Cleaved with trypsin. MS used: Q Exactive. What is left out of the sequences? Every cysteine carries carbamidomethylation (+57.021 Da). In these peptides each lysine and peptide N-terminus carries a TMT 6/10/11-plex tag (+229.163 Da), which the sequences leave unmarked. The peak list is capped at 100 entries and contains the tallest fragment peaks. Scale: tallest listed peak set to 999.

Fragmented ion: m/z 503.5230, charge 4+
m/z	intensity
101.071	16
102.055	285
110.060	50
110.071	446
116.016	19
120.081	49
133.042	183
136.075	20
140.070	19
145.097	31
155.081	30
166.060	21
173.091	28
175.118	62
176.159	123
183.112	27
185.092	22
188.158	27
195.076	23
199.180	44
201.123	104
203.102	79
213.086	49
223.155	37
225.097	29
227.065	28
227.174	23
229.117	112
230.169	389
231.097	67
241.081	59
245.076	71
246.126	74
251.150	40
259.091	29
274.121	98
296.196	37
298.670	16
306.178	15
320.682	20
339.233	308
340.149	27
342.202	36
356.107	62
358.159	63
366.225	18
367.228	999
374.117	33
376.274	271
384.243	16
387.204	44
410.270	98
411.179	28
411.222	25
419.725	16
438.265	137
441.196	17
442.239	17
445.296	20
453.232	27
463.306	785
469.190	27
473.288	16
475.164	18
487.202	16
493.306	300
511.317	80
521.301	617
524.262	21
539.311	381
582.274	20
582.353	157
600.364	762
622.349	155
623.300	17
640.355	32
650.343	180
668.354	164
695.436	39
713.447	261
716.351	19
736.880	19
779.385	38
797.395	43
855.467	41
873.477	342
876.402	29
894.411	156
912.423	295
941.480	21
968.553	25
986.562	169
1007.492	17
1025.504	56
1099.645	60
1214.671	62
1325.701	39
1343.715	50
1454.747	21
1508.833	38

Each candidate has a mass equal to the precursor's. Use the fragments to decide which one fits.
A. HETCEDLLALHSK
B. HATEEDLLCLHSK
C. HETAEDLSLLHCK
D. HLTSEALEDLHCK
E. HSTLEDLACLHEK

B, namely HATEEDLLCLHSK. b and y ions matched in the spectrum: 5 for A, 17 for B, 10 for C, 2 for D and 2 for E.

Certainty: very strong
Fragment ions: b(1) (367.228), y(2) (463.306), y(3) (600.364), b(3)-H2O (521.301), imm(H) (110.071), intact tag (230.169), b(3) (539.311), y(5) (873.477), a(1) (339.233), b(6) (912.423), imm(E) (102.055), y(1) (376.274), y(4) (713.447), imm(C(cam)) (133.042), b(4)-H2O (650.343), y(6) (986.562), b(4) (668.354), y(3)-H2O (582.353), b(6)-H2O (894.411), b(2) (438.265), int(DL) (229.117), int(DL-CO) (201.123), a(2) (410.270), int(LC) (274.121), a(3) (511.317), int(TE-CO) (203.102), int(LC-CO) (246.126), int(ED) (245.076), int(TE) (231.097), int(EDL) (358.159), int(EED-H2O) (356.107), y(8) (1214.671), y(7) (1099.645), int(EE-H2O) (241.081), b(7) (1025.504), y(9) (1343.715), int(TE-H2O) (213.086), int(LL-CO) (199.180), int(LLC) (387.204), b(5) (797.395), y(5)-H2O (855.467), int(LH) (251.150), y(9)-H2O (1325.701), y(4)-H2O (695.436), b(5)-H2O (779.385), y(2)-H2O 2+ (223.155), int(DLL) (342.202), int(EED) (374.117), a(4) (640.355), int(AT-CO) (145.097), int(AT-H2O) (155.081), int(EE) (259.091), int(HS) (225.097), int(AT) (173.091), int(CLH) (411.179), int(ED-H2O) (227.065), int(EDL-H2O) (340.149), y(6)-H2O (968.553), int(LL) (227.174), y(10)-H2O (1454.747), int(LCLH) (524.262), y(2)-H2O (445.296), y(10) 2+ (736.880), int(TEED) (475.164), b(7)-H2O (1007.492), int(EEDL) (487.202)